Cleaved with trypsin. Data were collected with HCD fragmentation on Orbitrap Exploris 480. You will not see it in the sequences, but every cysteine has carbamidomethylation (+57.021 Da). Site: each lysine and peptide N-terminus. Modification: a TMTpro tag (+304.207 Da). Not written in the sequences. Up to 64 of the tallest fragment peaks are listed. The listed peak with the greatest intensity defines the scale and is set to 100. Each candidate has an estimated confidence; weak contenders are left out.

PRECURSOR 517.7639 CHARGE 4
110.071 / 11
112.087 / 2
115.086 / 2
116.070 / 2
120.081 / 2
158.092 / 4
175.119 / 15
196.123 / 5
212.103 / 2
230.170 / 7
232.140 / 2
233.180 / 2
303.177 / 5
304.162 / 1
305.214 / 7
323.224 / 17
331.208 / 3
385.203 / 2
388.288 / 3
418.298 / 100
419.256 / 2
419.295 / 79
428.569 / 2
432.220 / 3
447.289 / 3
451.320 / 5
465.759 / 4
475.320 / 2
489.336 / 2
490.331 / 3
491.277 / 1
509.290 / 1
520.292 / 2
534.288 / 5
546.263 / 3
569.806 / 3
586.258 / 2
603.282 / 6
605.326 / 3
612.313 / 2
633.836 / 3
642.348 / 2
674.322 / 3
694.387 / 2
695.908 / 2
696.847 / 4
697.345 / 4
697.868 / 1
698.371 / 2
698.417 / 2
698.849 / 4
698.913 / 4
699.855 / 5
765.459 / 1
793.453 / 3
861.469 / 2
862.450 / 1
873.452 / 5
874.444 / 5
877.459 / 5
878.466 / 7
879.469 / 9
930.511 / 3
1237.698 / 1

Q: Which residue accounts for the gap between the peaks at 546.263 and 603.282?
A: The difference is 57.019, which corresponds to glycine (G), residue mass 57.021.

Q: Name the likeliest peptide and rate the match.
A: FGQGVHHAAGQAGNEAGR
Estimated confidence: 0.99

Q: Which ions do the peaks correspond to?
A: y1 175.119, y2 232.140, y3 303.177, y4 432.220, y5 546.263, y6 603.282, y7 674.322, b4 694.387, b5 793.453, b6 930.511, b6++ 465.759, b7++ 534.288, b8++ 569.806, b9++ 605.326, b10++ 633.836, b11++ 697.868, y1-NH3 158.092, y6-NH3 586.258, a5 765.459, imm(H) 110.071, imm(R-NH3) 112.087, imm(F) 120.081, intact tag 305.214, b11++ iso1 698.371

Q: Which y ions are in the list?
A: y1, y2, y3, y4, y5, y6 and y7.